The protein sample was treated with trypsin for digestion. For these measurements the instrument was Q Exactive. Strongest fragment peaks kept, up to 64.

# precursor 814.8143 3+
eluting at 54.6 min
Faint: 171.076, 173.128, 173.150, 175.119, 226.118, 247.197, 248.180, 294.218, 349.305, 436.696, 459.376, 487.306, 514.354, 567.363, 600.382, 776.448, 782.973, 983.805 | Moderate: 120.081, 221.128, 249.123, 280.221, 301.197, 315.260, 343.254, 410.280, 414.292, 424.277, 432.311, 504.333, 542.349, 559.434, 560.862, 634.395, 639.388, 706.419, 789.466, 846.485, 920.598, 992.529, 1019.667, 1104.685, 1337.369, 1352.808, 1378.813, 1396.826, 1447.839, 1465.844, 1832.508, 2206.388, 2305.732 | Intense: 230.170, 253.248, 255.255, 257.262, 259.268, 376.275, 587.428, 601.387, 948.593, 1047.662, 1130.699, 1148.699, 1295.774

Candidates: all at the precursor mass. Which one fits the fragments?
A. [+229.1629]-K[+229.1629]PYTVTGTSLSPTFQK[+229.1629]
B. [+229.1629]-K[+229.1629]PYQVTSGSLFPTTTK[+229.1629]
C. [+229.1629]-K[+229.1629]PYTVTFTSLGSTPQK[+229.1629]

(C)
Matching b and y ions: 8 for A, 4 for B and 14 for C.

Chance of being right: 99%
Peak labels:
ion	m/z
y1 +K[+229.1629]	376.275
y2 +Q	504.333
y3 +P	601.387
y3(2+)	301.197
y5 +ST	789.466
y6 +G	846.485
b1 +[+229.1629]-K[+229.1629]	587.428
b1(2+)	294.218
b3(2+) +PY	424.277
b4 +T	948.593
b5 +V	1047.662
b6 +T	1148.699
b7 +F	1295.774
b8 +T	1396.826
y2-17	487.306
b6-18	1130.699
b7-18(2+)	639.388
b8-18	1378.813
b9-18	1465.844
a1	559.434
a4	920.598
a5	1019.667
internal TF-28	221.128
internal PQ	226.118
internal TF	249.123
imm. F	120.081
intact tag	230.170